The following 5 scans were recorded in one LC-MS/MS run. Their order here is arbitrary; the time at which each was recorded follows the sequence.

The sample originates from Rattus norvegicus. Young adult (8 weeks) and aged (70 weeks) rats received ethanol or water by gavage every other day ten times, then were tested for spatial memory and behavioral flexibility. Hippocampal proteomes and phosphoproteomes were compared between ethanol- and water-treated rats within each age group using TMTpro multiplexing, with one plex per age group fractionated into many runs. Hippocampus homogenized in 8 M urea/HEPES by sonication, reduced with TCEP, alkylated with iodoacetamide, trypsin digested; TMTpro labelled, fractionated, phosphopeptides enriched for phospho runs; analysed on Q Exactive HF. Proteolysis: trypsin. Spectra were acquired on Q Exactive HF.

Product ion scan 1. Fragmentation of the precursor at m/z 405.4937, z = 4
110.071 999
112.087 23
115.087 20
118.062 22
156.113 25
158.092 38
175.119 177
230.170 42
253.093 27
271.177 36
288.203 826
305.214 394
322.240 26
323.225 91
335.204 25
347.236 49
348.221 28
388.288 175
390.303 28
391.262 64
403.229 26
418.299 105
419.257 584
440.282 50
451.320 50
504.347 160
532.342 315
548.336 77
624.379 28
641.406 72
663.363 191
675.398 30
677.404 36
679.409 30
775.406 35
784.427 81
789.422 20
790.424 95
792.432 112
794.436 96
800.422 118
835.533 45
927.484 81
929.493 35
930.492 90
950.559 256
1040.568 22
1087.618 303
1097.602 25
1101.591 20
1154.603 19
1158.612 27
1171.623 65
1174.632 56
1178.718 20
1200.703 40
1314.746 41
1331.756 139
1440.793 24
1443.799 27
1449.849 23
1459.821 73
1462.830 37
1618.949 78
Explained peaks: {"175.119": "y1", "288.203": "y2", "403.229": "y3", "835.533": "y4", "950.559": "y5", "1087.618": "y6", "1200.703": "y7", "419.257": "b1", "532.342": "b2", "335.204": "b3++", "784.427": "b4", "1331.756": "b6", "158.092": "y1-NH3", "271.177": "y2-NH3", "391.262": "a1", "504.347": "a2", "641.406": "a3", "1618.949": "p", "253.093": "int(HD)", "548.336": "int(DK(+304.21))", "663.363": "int(DK(+304.21)D)", "800.422": "int(HDK(+304.21)D)", "110.071": "immonium H", "112.087": "immonium R-NH3", "305.214": "whole tag"}
Interpretation: (+304.21)-NLHDK(+304.21)DLR, probability 99%
RT (min): 28.8

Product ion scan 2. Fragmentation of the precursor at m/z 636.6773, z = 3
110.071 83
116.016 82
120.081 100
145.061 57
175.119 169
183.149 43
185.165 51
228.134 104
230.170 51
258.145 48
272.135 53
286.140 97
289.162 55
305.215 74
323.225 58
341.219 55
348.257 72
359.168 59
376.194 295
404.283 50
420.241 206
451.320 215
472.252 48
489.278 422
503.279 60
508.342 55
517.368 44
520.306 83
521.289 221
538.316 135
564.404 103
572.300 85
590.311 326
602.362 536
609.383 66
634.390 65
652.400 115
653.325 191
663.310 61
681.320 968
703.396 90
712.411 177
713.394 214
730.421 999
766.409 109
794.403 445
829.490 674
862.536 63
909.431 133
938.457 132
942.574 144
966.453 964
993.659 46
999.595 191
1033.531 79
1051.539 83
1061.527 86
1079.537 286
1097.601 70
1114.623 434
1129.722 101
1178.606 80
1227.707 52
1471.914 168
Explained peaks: {"175.119": "y1", "289.162": "y2", "376.194": "y3", "489.278": "y4", "602.362": "y5", "730.421": "y6", "829.490": "y7", "942.574": "y8", "999.595": "y9", "1114.623": "y10", "1227.707": "y11", "420.241": "b1", "521.289": "b2", "681.320": "b3", "794.403": "b4", "909.431": "b5", "966.453": "b6", "1079.537": "b7", "1178.606": "b8", "272.135": "y2-NH3", "359.168": "y3-NH3", "472.252": "y4-NH3", "712.411": "y6-H2O", "713.394": "y6-NH3", "1097.601": "y10-NH3", "503.279": "b2-H2O", "663.310": "b3-H2O", "1061.527": "b7-H2O", "653.325": "a3", "766.409": "a4", "938.457": "a6", "1051.539": "a7", "228.134": "int(VQ)", "286.140": "int(LN(+0.98)G)", "341.219": "int(LVQ)", "305.215": "whole tag"}
Interpretation: (+304.21)-DTC(+57.02)LN(+0.98)GLVQLLSNR, probability 99%
RT (min): 89.5

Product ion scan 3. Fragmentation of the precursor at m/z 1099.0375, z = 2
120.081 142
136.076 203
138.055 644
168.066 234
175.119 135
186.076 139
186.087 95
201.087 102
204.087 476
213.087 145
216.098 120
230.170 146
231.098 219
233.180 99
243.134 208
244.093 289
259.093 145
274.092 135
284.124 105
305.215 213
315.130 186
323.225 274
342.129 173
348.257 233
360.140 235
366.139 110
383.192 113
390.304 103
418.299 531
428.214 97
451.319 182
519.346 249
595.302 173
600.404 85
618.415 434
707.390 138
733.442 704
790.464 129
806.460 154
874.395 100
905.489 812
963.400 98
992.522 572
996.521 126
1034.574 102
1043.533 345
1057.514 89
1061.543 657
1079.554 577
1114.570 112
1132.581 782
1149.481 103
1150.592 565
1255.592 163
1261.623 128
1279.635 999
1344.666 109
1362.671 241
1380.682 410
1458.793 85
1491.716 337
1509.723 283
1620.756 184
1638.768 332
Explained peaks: {"418.299": "b1", "519.346": "b2", "618.415": "b3", "733.442": "b4", "790.464": "b5", "905.489": "b6", "992.522": "b7", "1079.554": "b8", "1150.592": "b9", "1279.635": "b10", "1380.682": "b11", "1509.723": "b12", "1638.768": "b13", "243.134": "y2-H2O", "428.214": "y4-H2O", "600.404": "b3-H2O", "1061.543": "b8-H2O", "1132.581": "b9-H2O", "1261.623": "b10-H2O", "1362.671": "b11-H2O", "1491.716": "b12-H2O", "1620.756": "b13-H2O", "390.304": "a1", "186.087": "int(AN)", "201.087": "int(AE)", "213.087": "int(ET-H2O)", "216.098": "int(NE-CO)", "231.098": "int(ET)", "244.093": "int(NE)", "259.093": "int(EE)", "315.130": "int(ANE)", "342.129": "int(ETE-H2O)", "360.140": "int(ETE)", "305.215": "whole tag"}
Interpretation: (+304.21)-ITVN(+0.98)GDSSAETEELANEI, probability 99%
RT (min): 91.1

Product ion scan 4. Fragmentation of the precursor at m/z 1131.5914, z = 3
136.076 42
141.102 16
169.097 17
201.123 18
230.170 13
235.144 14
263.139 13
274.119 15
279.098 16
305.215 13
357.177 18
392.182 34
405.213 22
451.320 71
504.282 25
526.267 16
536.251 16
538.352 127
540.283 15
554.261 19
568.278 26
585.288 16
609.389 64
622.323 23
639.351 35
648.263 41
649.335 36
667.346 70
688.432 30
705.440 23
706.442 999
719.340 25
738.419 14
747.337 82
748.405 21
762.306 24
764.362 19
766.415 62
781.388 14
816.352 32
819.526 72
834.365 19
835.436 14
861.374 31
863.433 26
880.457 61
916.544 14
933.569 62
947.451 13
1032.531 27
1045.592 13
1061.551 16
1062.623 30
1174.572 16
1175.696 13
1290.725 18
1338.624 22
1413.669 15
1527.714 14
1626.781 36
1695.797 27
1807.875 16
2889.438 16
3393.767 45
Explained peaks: {"451.320": "y1", "538.352": "y2", "609.389": "y3", "706.442": "y4", "819.526": "y5", "933.569": "y6", "1175.696": "y8", "1290.725": "y9", "263.139": "b2", "554.261": "b5", "667.346": "b6", "766.415": "b7", "880.457": "b8", "1413.669": "b13", "1527.714": "b14", "1626.781": "b15", "688.432": "y4-H2O", "916.544": "y6-NH3", "1045.592": "y7-NH3", "536.251": "b5-H2O", "649.335": "b6-H2O", "748.405": "b7-H2O", "863.433": "b8-NH3", "1695.797": "b16-H2O", "235.144": "a2", "526.267": "a5", "639.351": "a6", "738.419": "a7", "141.102": "int(PA-CO)", "169.097": "int(PA)", "201.123": "int(SL)", "279.098": "int(YD)", "357.177": "int(LEN)", "392.182": "int(LYD)", "405.213": "int(GSFL)", "648.263": "int(PESGYN)", "136.076": "immonium Y", "305.215": "whole tag"}
Interpretation: VYGSFLVNPESGYNVSLLYDLENLPASK(+304.21), probability 99%
RT (min): 103.2

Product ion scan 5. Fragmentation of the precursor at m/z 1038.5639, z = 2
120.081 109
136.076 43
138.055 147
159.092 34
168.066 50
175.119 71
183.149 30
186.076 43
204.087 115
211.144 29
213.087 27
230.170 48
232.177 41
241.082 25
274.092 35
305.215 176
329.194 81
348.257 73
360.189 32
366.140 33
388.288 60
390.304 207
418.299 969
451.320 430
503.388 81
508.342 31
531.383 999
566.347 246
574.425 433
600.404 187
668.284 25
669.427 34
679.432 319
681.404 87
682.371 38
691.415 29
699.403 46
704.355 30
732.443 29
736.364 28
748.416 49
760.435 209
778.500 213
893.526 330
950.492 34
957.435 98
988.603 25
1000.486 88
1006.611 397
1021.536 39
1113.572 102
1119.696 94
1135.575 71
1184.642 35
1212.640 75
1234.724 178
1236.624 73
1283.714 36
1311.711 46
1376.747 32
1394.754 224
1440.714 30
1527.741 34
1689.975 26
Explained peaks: {"451.320": "y1", "566.347": "y2", "679.432": "y3", "778.500": "y4", "893.526": "y5", "1006.611": "y6", "1119.696": "y7", "1234.724": "y8", "1394.754": "y9", "418.299": "b1", "531.383": "b2", "682.371": "b3", "957.435": "b5", "988.603": "y6-H2O", "1376.747": "y9-H2O", "1527.741": "y10-H2O", "390.304": "a1", "503.388": "a2", "305.215": "whole tag"}
Interpretation: (+304.21)-LIC(+47.98)C(+57.02)DILDVLDK(+304.21), probability 90%
RT (min): 106.8